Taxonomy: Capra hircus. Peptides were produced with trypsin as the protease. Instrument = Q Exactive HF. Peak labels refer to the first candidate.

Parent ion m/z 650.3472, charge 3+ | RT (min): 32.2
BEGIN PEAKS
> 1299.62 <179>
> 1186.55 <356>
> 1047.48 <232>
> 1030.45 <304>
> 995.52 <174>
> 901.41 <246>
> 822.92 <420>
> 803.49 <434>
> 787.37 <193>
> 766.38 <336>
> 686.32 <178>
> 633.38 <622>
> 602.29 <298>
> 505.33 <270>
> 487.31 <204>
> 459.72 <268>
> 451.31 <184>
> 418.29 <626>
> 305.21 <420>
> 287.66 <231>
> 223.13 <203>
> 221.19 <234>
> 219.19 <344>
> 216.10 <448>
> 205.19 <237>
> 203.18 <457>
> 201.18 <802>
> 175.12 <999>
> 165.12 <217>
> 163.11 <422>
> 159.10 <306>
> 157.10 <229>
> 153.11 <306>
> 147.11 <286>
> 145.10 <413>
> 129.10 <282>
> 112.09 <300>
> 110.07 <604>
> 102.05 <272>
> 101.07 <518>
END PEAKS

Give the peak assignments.
175.12 (y1) | 223.13 (y3^2+) | 287.66 (y4^2+) | 459.72 (y7^2+) | 1047.48 (y8) | 602.29 (y10^2+) | 766.38 (y13^2+) | 418.29 (b1) | 505.33 (b2) | 633.38 (b3) | 803.49 (b5) | 686.32 (y5-NH3) | 787.37 (y6-NH3) | 901.41 (y7-NH3) | 1030.45 (y8-NH3) | 1186.55 (y10-NH3) | 1299.62 (y11-NH3) | 487.31 (b2-H2O) | 129.10 (GV-CO internal) | 157.10 (GV internal) | 216.10 (SQ internal) | 101.07 (imm. Q) | 102.05 (imm. E) | 112.09 (imm. R-NH3)

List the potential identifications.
{"(itraq8)-LSQIGVENTEENRR": "very high"}

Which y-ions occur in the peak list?
y1, y3, y4, y7, y8, y10 and y13.

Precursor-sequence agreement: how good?
Taking 650.3500 as the calculated m/z, the error equals -4.3 ppm.

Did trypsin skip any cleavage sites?
1: after R13.

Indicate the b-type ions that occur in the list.
b1, b2, b3 and b5.